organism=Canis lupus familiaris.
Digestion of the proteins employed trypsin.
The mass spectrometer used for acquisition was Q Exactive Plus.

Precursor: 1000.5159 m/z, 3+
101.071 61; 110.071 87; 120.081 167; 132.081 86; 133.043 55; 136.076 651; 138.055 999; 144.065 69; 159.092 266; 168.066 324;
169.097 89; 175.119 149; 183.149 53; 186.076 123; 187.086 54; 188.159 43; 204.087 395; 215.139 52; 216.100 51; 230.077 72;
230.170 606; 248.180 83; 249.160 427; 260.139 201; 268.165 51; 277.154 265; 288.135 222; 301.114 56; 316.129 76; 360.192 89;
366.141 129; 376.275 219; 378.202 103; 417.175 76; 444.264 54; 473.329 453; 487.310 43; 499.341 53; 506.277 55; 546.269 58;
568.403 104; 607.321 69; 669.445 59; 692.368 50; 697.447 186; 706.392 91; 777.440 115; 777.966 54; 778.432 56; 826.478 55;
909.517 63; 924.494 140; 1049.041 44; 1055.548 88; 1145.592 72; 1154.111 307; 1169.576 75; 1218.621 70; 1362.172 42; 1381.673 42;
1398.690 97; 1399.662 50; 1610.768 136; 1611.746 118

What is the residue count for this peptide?
Residues: 23.

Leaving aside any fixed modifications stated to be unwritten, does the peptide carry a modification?
Yes. The peptide carries the following: a TMT 6/10/11-plex tag on K8.

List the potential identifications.
YLTWEPLK(tmt)EPDQTNMFAVTSMLR (99%)

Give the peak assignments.
mz,ion
175.12,y1
506.28,y4
607.32,y5
706.39,y6
777.44,y7
924.49,y8
1055.55,y9
1169.58,y10
1398.69,y12
1610.77,y14
1049.04,y16(2+)
1154.11,y18(2+)
1218.62,y19(2+)
1362.17,y21(2+)
277.15,b2
378.20,b3
1381.67,y12-17
1145.59,y18-17(2+)
360.19,b3-18
546.27,b4-18
249.16,a2
417.18,internal-TWE
568.40,internal-PLK(tmt)
697.45,internal-EPLK(tmt)
101.07,immonium Q
120.08,immonium F
136.08,immonium Y
159.09,immonium W
230.17,intact tag

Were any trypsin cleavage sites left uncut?
Missed cleavages: 1; C-terminal to K8.

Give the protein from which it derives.
Ig-like domain-containing protein (A0A8C0Q611), residues 376 to 398; number of other genes with the same peptide: 9.

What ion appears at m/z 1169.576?
m/z 1169.576 represents y10, namely the last 10 residues (NMFAVTSMLR), charge 1+.

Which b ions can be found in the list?
b2 and b3.